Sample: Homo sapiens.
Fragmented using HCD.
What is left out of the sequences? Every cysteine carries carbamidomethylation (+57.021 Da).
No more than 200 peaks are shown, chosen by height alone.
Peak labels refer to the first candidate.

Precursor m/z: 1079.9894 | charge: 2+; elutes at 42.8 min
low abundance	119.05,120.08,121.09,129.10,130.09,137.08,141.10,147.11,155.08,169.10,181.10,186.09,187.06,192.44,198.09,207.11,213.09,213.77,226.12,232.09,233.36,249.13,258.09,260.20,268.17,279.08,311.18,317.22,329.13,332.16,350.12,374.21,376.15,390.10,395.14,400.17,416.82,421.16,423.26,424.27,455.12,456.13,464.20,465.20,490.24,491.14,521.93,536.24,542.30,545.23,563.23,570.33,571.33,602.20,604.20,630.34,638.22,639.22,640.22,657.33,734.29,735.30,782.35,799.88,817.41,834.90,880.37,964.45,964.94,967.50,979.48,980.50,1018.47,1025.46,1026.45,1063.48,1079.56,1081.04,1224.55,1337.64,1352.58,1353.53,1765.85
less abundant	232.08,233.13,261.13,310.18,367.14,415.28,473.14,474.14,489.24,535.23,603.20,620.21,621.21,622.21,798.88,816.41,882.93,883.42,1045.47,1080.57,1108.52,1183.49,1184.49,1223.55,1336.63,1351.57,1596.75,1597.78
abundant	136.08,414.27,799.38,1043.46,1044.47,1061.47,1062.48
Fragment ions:
147.11  y1 +K
260.20  y2 +L
317.22  y3 +G
414.27  y4 +P
630.34  y6 +TD
816.41  y8 +GE
979.48  y9 +Y
1108.52  y10 +E
1223.55  y11 +D
1336.63  y12 +L
1596.75  y14 +PY
798.88  y14^2
964.45  y17^2 +YPA
232.08  b2 +CA
395.14  b3 +Y
563.23  b5 +PA
129.10  y1-18
130.09  y1-17
799.38  y8-17
367.14  a3
535.23  a5
268.17  int. PGL
332.16  int. AYP
374.21  int. PYL
489.24  int. PYLD
542.30  int. PAPYL
136.08  Imm-Y
137.08  Imm-Y M+1
415.28  y4 M+1
536.24  a5 M+1
817.41  y8 M+1
1224.55  y11 M+1
1337.64  y12 M+1
Suggested sequence: CAYPAPYLDEYGETDPGLK, 0.99
Mods: only the fixed ones
Elemental formula: C97H139N21O33S
Monoisotopic mass: 2157.9565 Da
Precursor error: +3.6 ppm
Intensity explained: 35%
Source protein: E3 ubiquitin-protein ligase UBR1 (UBR1, Q8IWV7)
Measured neutral mass: 2157.964 Da